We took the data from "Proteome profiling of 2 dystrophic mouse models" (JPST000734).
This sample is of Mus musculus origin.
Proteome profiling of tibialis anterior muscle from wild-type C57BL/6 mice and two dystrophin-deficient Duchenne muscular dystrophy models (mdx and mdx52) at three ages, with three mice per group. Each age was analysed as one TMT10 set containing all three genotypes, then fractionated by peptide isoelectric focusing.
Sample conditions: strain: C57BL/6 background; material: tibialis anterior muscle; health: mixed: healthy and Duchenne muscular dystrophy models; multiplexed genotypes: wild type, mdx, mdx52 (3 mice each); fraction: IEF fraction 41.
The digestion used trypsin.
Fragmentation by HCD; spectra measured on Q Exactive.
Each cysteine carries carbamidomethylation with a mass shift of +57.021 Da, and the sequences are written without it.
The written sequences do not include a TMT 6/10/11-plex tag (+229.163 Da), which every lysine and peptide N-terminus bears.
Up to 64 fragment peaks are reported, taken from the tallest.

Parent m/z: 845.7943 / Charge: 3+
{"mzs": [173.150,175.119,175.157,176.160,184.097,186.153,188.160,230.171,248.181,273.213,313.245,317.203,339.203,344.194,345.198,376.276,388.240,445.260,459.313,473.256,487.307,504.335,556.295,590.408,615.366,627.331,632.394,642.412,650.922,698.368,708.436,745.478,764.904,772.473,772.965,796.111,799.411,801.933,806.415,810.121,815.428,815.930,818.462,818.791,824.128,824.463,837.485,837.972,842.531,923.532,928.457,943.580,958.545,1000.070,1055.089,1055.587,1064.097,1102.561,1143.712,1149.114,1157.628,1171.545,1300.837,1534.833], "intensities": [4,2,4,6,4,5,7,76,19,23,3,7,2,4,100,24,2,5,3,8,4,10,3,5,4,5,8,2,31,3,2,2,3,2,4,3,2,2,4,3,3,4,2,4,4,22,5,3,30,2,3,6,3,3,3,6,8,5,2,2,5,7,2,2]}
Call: DQM(ox)AATEQDKTPLQQK
Confidence in the match: near certain
Modified residues: oxidation on M3 | Calculated monoisotopic mass: 2534.3619 Da | Precursor error: -0.3 ppm | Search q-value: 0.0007 | Precursor neutral mass: 2534.361 Da
Assignments: 230.171 (tag ion), 317.203 (a1), 339.203 (PLQ internal), 345.198 (b1), 376.276 (y1), 445.260 (a2), 459.313 (KT internal), 473.256 (b2), 487.307 (y2-17), 504.335 (y2), 556.295 (b3-64), 615.366 (y3-17), 627.331 (b4-64), 632.394 (y3), 642.412 (y7-17^2), 650.922 (y7^2), 698.368 (b5-64), 708.436 (y8^2), 745.478 (y4), 772.473 (y9^2), 799.411 (b6-64), 824.463 (p-64^3), 842.531 (y5), 928.457 (b7-64), 943.580 (y6), 958.545 (y13^2), 1171.545 (b9-64), 1300.837 (y7)